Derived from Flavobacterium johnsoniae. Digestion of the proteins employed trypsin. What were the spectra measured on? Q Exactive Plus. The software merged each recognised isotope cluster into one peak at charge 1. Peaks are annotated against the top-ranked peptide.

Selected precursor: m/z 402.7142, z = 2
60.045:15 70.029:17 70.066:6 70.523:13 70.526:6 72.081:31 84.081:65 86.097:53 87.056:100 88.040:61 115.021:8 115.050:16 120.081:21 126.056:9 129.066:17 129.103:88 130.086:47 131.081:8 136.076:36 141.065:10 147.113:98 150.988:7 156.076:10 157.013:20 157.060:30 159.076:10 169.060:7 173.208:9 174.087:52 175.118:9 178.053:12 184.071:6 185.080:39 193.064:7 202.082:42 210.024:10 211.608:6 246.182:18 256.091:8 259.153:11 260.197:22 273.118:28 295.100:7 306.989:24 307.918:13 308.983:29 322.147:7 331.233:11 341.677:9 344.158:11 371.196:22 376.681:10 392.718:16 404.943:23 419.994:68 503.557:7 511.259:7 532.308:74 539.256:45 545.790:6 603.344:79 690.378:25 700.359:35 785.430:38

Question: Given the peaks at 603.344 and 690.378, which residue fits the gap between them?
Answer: Measured gap 87.034 versus residue mass 87.032: a match to serine (S).

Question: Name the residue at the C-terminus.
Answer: Lysine (K).

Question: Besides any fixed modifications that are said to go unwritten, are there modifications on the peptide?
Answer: No, none.

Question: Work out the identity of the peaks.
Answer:
147.113  y1 +K
260.197  y2 +L
331.233  y3 +A
532.308  y5 +SN
603.344  y6 +A
690.378  y7 +S
202.082  b2 +NS
273.118  b3 +A
129.103  y1-H2O
130.086  y1-NH3
184.071  b2-H2O
256.091  b3-NH3
87.056  a1
174.087  a2
344.158  internal-ASNA
60.045  imm. S
84.081  imm. K-NH3
86.097  imm. L/I

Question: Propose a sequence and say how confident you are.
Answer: {"NSASNALK": "99%"}

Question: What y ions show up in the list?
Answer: y1, y2, y3, y5, y6 and y7.

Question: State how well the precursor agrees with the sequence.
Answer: m/z calculated: 402.7141. Resulting error: +0.1 ppm.